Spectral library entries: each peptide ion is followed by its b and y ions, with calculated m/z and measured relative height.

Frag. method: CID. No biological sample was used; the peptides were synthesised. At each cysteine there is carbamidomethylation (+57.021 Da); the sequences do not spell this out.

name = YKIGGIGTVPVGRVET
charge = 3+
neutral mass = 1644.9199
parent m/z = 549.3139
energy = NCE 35
m/z,Height,label
203.128,1,b3++
249.108,2,y2+
281.153,1,y5++
292.166,48,b2+
330.687,2,y6++
345.203,5,b7++
348.177,8,y3+
379.214,999,y7++
395.727,13,b8++
405.250,9,b3+
428.748,44,y8++
445.261,427,b9++
462.271,6,b4+
479.272,11,y9++
493.787,30,b10++
504.278,27,y4+
507.783,16,y10++
519.293,13,b5+
543.321,43,b11++
561.299,92,y5+
564.325,4,y11++
592.835,7,y12++
621.346,7,y13++
632.377,21,b6+
649.883,12,b13++
660.367,46,y6+
677.888,31,y14++
689.398,12,b7+
699.417,36,b14++
741.936,3,y15++
757.420,942,y7+
763.938,182,b15++
790.446,44,b8+
856.489,2,y8+
889.514,458,b9+
957.536,2,y9+
986.567,1,b10+
1014.558,3,y10+
1085.635,1,b11+
1127.642,1,y11+
$$$$

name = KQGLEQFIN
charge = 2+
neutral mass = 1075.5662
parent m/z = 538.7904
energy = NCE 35
m/z,Height,label
214.137,1,b4++
246.145,86,y2+
257.161,15,b2+
314.182,6,b3+
393.213,86,y3+
416.222,101,b7++
427.266,135,b4+
472.764,238,b8++
521.272,164,y4+
556.309,119,b5+
650.314,77,y5+
684.367,173,b6+
763.398,9,y6+
820.420,46,y7+
831.436,363,b7+
944.520,999,b8+
948.479,7,y8+
$$$$

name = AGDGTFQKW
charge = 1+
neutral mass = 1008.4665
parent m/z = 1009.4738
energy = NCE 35
m/z,Height,label
301.114,7,b4+
333.192,84,y2+
402.162,66,b5+
461.251,96,y3+
549.230,146,b6+
608.319,113,y4+
677.289,604,b7+
709.367,42,y5+
766.388,978,y6+
805.384,999,b8+
881.415,141,y7+
938.437,37,y8+
$$$$